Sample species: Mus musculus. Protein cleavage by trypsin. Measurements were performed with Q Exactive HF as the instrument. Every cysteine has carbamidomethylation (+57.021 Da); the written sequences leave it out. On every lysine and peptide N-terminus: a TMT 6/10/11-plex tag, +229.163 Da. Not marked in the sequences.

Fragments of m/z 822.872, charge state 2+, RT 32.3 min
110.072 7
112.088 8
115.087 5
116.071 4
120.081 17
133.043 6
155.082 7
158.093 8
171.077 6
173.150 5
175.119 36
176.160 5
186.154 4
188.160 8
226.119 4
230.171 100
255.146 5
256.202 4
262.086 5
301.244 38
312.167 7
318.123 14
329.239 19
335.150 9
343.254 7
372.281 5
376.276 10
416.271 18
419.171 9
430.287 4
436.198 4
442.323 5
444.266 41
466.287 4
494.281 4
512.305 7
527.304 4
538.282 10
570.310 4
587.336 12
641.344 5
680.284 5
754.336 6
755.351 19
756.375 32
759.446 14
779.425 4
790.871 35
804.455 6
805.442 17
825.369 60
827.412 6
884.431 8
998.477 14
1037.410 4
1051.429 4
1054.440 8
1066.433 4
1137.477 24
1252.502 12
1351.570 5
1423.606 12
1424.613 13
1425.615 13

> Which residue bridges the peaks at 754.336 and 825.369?
The gap is 71.033, which matches alanine (A), residue mass 71.037.

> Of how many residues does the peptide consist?
Peptide length = 12 residues.

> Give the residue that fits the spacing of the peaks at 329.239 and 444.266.
With a residue mass of 115.027, aspartate (D) matches the gap of 115.027.

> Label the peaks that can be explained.
| m/z | ion |
|---|---|
| 175.119 | y1 |
| 335.150 | y2 |
| 436.198 | y3 |
| 754.336 | y6 |
| 825.369 | y7 |
| 1054.440 | y9 |
| 329.239 | b1 |
| 444.266 | b2 |
| 158.093 | y1-NH3 |
| 318.123 | y2-NH3 |
| 419.171 | y3-NH3 |
| 680.284 | y5-NH3 |
| 1037.410 | y9-NH3 |
| 1137.477 | y10-CH4SO |
| 1252.502 | y11-CH4SO |
| 527.304 | b3-CH4SO |
| 641.344 | b4-CH4SO |
| 756.375 | b5-CH4SO |
| 827.412 | b6-CH4SO |
| 884.431 | b7-CH4SO |
| 998.477 | b8-CH4SO |
| 301.244 | a1 |
| 416.271 | a2 |
| 790.871 | precursor-CH4SO²⁺ |
| 112.088 | immonium R-NH3 |
| 120.081 | immonium F |
| 133.043 | immonium C(cam) |
| 230.171 | cleaved tag |

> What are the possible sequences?
1. VDM(ox)NDAGNFTCR - 0.99

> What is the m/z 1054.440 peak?
The ion y9 gives the peak at m/z 1054.440; it corresponds to the last 9 residues (NDAGNFTCR), charge 1+.

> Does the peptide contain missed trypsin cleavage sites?
It has none.

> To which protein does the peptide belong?
Titin (Ttn, A2ASS6), residues 5063 to 5074.